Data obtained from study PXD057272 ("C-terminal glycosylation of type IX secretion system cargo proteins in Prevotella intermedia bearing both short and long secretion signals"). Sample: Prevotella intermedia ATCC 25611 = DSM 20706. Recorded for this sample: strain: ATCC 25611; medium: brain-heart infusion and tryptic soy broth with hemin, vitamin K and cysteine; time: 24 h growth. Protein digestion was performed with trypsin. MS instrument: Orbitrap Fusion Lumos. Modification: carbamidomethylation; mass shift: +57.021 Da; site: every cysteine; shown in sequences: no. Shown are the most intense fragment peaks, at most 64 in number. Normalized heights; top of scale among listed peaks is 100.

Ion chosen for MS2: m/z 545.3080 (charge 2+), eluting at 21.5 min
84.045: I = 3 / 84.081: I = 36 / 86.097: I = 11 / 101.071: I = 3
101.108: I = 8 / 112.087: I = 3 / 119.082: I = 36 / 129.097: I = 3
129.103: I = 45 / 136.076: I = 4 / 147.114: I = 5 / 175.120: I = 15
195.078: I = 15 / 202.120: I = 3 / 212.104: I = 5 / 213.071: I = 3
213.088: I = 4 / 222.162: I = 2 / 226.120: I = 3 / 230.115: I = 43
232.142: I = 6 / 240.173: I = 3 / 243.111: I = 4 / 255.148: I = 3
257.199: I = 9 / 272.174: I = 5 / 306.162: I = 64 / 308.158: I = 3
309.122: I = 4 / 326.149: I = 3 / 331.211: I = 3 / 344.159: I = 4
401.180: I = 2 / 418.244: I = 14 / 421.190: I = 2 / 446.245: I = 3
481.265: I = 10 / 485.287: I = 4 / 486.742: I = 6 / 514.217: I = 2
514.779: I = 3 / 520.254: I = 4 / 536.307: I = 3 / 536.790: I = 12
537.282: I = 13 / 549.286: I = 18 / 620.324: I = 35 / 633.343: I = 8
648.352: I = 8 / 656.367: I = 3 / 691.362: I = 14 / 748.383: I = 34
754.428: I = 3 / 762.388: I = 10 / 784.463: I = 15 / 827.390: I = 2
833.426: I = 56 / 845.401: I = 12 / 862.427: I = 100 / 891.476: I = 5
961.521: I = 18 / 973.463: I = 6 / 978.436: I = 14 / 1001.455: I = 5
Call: KKAELVDMR - high
Calculated mass: 1088.6012 Da
Precursor mass error: +0.2 ppm
Cleavages seen: 8 of 8
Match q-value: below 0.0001
Residues whose order the peaks leave open: none
Identified fragments:
84.045 → imm(E-H2O)
84.081 → imm(K-NH3)
86.097 → imm(L/I)
101.108 → a1
112.087 → imm(R-NH3)
175.120 → y1
240.173 → b2-NH3
257.199 → b2
306.162 → y2
421.190 → y3
481.265 → y8 2+
520.254 → y4
536.307 → p-H2O 2+
633.343 → y5
762.388 → y6
784.463 → b7
833.426 → y7
961.521 → y8
Probably mixed in: TQNGAAMSVGR [z=2] - b2 230.115, y2 232.142, y3 331.211, b3 344.159, b4 401.180, y4 418.244, y5 549.286, y6 620.324, y7 691.362, y8 748.383, y9 862.427